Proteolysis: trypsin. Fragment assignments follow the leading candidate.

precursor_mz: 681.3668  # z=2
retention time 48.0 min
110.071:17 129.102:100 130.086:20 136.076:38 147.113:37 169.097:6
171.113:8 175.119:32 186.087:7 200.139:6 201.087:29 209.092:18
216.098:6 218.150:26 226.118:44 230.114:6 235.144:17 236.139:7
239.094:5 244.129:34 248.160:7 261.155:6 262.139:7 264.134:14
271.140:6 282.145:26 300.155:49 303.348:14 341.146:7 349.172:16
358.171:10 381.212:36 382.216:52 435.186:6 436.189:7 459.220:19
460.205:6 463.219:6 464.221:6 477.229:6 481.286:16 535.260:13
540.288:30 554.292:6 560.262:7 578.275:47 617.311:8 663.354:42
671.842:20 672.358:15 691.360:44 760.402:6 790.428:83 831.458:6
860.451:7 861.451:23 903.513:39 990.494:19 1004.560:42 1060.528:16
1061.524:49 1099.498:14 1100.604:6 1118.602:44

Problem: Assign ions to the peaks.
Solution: 147.113 [y_1]; 262.139 [y_2]; 349.172 [y_3]; 477.229 [y_4]; 578.275 [y_5]; 691.360 [y_6]; 790.428 [y_7]; 903.513 [y_8]; 1004.560 [y_9]; 1118.602 [y_10]; 244.129 [b_2]; 358.171 [b_3]; 459.220 [b_4]; 129.102 [y_1-H2O]; 130.086 [y_1-NH3]; 460.205 [y_4-NH3]; 560.262 [y_5-H2O]; 226.118 [b_2-H2O]; 341.146 [b_3-NH3]; 554.292 [b_5-H2O]; 672.358 [precursor-H2O++]

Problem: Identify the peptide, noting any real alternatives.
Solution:
#1 DKNTIVITQSDK [secure, 99%]

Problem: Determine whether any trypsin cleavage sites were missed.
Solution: Missed sites: 1, after K2.